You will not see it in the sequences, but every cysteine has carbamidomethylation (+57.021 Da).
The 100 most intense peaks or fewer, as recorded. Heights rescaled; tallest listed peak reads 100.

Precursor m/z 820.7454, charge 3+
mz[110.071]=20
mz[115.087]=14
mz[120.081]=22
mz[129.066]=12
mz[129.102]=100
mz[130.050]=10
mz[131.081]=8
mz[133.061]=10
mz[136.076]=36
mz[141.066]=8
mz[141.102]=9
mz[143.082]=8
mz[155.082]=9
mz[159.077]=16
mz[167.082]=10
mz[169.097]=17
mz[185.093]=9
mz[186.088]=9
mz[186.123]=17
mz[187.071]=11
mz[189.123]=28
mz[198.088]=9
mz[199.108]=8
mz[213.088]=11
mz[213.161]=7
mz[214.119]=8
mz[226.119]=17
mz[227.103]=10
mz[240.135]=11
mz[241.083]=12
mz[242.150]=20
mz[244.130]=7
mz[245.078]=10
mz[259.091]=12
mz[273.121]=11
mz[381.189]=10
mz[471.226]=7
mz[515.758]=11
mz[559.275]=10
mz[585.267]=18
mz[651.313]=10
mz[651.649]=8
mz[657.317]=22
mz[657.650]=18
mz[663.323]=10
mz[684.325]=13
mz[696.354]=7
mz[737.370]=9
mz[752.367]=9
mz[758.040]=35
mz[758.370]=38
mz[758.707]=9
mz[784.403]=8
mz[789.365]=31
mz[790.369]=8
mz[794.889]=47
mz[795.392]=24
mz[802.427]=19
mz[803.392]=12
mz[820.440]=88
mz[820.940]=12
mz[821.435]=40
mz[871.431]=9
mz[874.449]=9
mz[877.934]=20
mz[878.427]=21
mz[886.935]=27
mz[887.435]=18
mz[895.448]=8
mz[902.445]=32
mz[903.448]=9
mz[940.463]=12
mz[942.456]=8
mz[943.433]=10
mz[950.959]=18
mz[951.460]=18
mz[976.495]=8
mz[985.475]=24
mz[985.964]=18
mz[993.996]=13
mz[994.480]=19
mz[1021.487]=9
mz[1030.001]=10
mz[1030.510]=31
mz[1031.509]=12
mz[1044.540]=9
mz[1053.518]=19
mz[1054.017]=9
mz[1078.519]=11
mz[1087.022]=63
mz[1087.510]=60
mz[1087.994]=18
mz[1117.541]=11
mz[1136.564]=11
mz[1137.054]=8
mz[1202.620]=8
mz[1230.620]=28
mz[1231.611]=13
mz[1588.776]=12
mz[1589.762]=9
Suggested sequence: ADQRNGFIQSLKDDPSQSANVLG (very strong, 99%)
Mods: none
Elemental formula: C103H166N32O38
Explained intensity: 40%
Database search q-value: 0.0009
Residues whose order the peaks leave open: A1-D2, Q3-R4, G6-F7, K12-D13, P15-S16, L22-G23
Assigned peaks: 1087.022: b20^2+ | 794.889: b14^2+ | 902.445: b8 | 1030.510: b9 | 789.365: b7 | 189.123: y2 | 1230.620: b11 | 886.935: b16^2+ | 985.475: b18-H2O^2+ | 795.392: b14^2+ M+1 | 120.081: Imm-F | 878.427: b16-H2O^2+ M+1 | 877.934: b16-H2O^2+ | 994.480: b18^2+ | 585.267: b5 | 950.959: b17^2+ | 887.435: b16^2+ M+1 | 951.460: b17^2+ M+1 | 985.964: b18-NH3^2+ | 159.077: a2 | 1588.776: b14 | 1031.509: b9 M+1 | 515.758: b9^2+ | 187.071: b2 | 1117.541: b10 | 1136.564: b21^2+ | 273.121: int SAN | 1078.519: b20-NH3^2+ | 1030.001: b19^2+ | 559.275: b10^2+ | 903.448: b8 M+1 | 737.370: b13^2+ | 1021.487: b19-NH3^2+ | 874.449: a8 | 790.369: b7 M+1 | 942.456: b17-NH3^2+ | 471.226: b4

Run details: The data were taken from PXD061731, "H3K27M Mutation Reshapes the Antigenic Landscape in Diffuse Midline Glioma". The sample was sourced from Homo sapiens. The sample: strain: BT245; material: cells; genotype: H3K27M knockout (mutant H3F3A allele disrupted); health: diffuse midline glioma, H3K27-altered; treatment: untreated; medium: tumour stem medium; extract: HLA class I immunoprecipitation (W6/32). Prep note: protease digestion skipped. Instrument used: Orbitrap Exploris 480. Fragmentation used: HCD.